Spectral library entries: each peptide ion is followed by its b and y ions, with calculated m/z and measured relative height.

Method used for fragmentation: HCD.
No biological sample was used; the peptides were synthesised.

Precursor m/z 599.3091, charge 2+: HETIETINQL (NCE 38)
267.11 = 100 = b2, 610.28 = 59 = b5, 711.33 = 51 = b6, 368.16 = 47 = b3, 481.24 = 41 = b4
132.10 = 14 = y1, 260.16 = 8 = y2, 824.41 = 8 = b7, 938.46 = 6 = b8, 374.20 = 4 = y3

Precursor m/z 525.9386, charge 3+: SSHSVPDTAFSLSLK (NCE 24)
694.41 = 100 = y6, 547.34 = 45 = y5, 406.18 = 22 = b8²⁺, 498.23 = 20 = b5, 765.45 = 20 = y7
347.71 = 18 = y6²⁺, 882.40 = 16 = b9, 811.36 = 15 = b8, 441.70 = 11 = b9²⁺, 710.31 = 11 = b7
460.31 = 8 = y4, 539.79 = 7 = y10²⁺, 347.23 = 6 = y3, 866.50 = 6 = y8, 383.23 = 5 = y7²⁺
147.11 = 3 = y1, 298.15 = 3 = b6²⁺, 355.66 = 3 = b7²⁺, 399.16 = 3 = b4, 433.75 = 3 = y8²⁺
981.53 = 3 = y9, 260.20 = 2 = y2, 515.24 = 2 = b10²⁺, 312.13 = 1 = b3

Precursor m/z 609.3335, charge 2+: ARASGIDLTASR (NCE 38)
671.35 = 100 = b7, 547.32 = 74 = y5, 175.12 = 47 = y1, 990.52 = 46 = y10, 919.48 = 33 = y9
662.35 = 22 = y6, 832.45 = 17 = y8, 434.24 = 16 = y4, 784.43 = 15 = b8, 228.15 = 14 = b2
443.24 = 11 = b5, 885.48 = 11 = b9, 956.52 = 9 = b10, 556.32 = 8 = b6, 1043.55 = 7 = b11
573.81 = 6 = y11²⁺, 262.15 = 5 = y2, 333.19 = 5 = y3, 775.43 = 4 = y7, 299.18 = 3 = b3
336.18 = 3 = b7²⁺, 392.72 = 3 = b8²⁺

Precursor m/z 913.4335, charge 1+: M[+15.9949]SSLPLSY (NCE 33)
479.25 = 100 = y4, 235.07 = 58 = b2, 322.11 = 49 = b3, 269.11 = 29 = y2, 435.19 = 9 = b4
382.20 = 8 = y3, 532.24 = 7 = b5, 592.33 = 5 = y5, 182.08 = 4 = y1, 645.33 = 2 = b6
732.36 = 2 = b7

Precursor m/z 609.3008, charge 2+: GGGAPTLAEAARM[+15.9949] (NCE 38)
172.07 = 100 = b3, 664.31 = 41 = y6, 777.39 = 25 = y7, 243.11 = 22 = b4, 593.27 = 21 = y5
464.23 = 19 = y4, 878.44 = 18 = y8, 975.49 = 18 = y9, 488.25 = 11 = y9²⁺, 115.05 = 8 = b2
166.05 = 8 = y1, 393.19 = 8 = y3, 322.15 = 4 = y2, 340.16 = 4 = b5, 441.21 = 3 = b6
554.29 = 1 = b7

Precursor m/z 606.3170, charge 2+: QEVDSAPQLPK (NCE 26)
582.36 = 100 = y5, 855.46 = 88 = y8, 244.17 = 75 = y2, 954.53 = 67 = y9, 740.43 = 48 = y7
258.11 = 37 = b2, 653.40 = 32 = y6, 357.18 = 13 = b3, 357.25 = 11 = y3, 1083.57 = 8 = y10
147.11 = 5 = y1, 477.77 = 5 = y9²⁺, 968.47 = 4 = b9, 472.20 = 2 = b4, 630.27 = 2 = b6
428.23 = 1 = y8²⁺, 485.31 = 1 = y4, 559.24 = 1 = b5

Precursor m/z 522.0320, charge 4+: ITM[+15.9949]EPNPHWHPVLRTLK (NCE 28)
797.95 = 100 = y13²⁺, 658.01 = 63 = y16³⁺, 413.78 = 37 = y7²⁺, 692.40 = 36 = y11²⁺, 624.33 = 34 = y15³⁺
532.30 = 29 = y13³⁺, 862.47 = 29 = y14²⁺, 826.55 = 21 = y7, 215.14 = 20 = b2, 461.94 = 8 = y11³⁺
575.35 = 7 = y9²⁺, 491.22 = 6 = b4, 147.11 = 5 = y1, 630.43 = 5 = y5, 963.61 = 5 = y8
643.88 = 4 = y10²⁺, 749.43 = 4 = y12²⁺, 482.31 = 3 = y8²⁺, 630.28 = 3 = b10²⁺, 647.01 = 2 = b16³⁺
729.50 = 2 = y6, 1149.69 = 1 = y9

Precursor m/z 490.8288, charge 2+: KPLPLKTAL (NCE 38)
339.24 = 100 = b3, 642.42 = 49 = y6, 432.28 = 31 = y4, 226.15 = 18 = b2, 132.10 = 16 = y1
549.38 = 16 = b5, 203.14 = 14 = y2, 321.71 = 14 = y6²⁺, 378.25 = 8 = y7²⁺, 677.47 = 7 = b6
755.50 = 7 = y7, 545.37 = 6 = y5, 852.56 = 5 = y8, 436.29 = 4 = b4, 389.76 = 2 = b7²⁺
425.28 = 2 = b8²⁺, 778.52 = 2 = b7, 849.56 = 1 = b8

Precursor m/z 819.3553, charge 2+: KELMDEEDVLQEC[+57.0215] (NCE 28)
179.05 = 100 = y1, 1089.48 = 56 = b9, 308.09 = 44 = y2, 1202.56 = 44 = b10, 436.15 = 25 = y3
990.41 = 25 = b8, 1330.62 = 25 = b11, 549.23 = 13 = y4, 617.30 = 10 = b5, 1459.66 = 10 = b12
875.38 = 9 = b7, 502.27 = 8 = b4, 746.34 = 7 = b6, 495.71 = 5 = b8²⁺, 371.23 = 4 = b3
545.24 = 4 = b9²⁺, 730.33 = 4 = b12²⁺, 258.14 = 3 = b2, 601.78 = 2 = b10²⁺, 665.81 = 2 = b11²⁺
648.30 = 1 = y5

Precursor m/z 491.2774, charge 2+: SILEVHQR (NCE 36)
781.43 = 100 = y6, 668.35 = 70 = y5, 539.30 = 62 = y4, 201.12 = 54 = b2, 440.24 = 42 = y3
175.12 = 23 = y1, 303.18 = 20 = y2, 391.22 = 14 = y6²⁺, 270.16 = 11 = y4²⁺, 314.21 = 9 = b3
334.68 = 4 = y5²⁺, 443.25 = 4 = b4, 447.76 = 1 = y7²⁺

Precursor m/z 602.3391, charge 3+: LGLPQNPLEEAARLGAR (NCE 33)
761.41 = 100 = y14²⁺, 648.85 = 41 = y12²⁺, 591.83 = 35 = y11²⁺, 712.88 = 18 = y13²⁺, 846.46 = 12 = y16²⁺
171.11 = 4 = b2, 422.24 = 3 = y8²⁺, 817.95 = 3 = y15²⁺, 175.12 = 2 = y1, 284.20 = 2 = b3
357.72 = 2 = y7²⁺, 416.26 = 1 = y4, 486.76 = 1 = y9²⁺, 543.31 = 1 = y10²⁺

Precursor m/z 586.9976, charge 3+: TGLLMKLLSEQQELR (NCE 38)
889.44 = 100 = y7, 1002.52 = 78 = y8, 1115.61 = 64 = y9, 545.30 = 53 = y4, 673.36 = 53 = y5
288.20 = 52 = y2, 272.16 = 51 = b3, 159.08 = 46 = b2, 175.12 = 35 = y1, 802.41 = 29 = y6
417.25 = 27 = y3, 622.35 = 19 = y10²⁺, 757.46 = 19 = b7, 1243.70 = 16 = y10, 385.24 = 13 = b4
516.29 = 8 = b5, 687.87 = 8 = y11²⁺, 644.38 = 5 = b6, 870.55 = 5 = b8, 1374.74 = 5 = y11
744.42 = 3 = y12²⁺, 829.47 = 2 = y14²⁺, 957.58 = 2 = b9, 337.19 = 1 = y5²⁺

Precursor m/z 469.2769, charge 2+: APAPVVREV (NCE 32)
698.42 = 100 = y6, 349.71 = 58 = y6²⁺, 169.10 = 53 = b2, 769.46 = 42 = y7, 502.30 = 18 = y4
601.37 = 16 = y5, 240.13 = 13 = b3, 433.76 = 7 = y8²⁺, 866.51 = 5 = y8, 403.23 = 4 = y3
385.23 = 3 = y7²⁺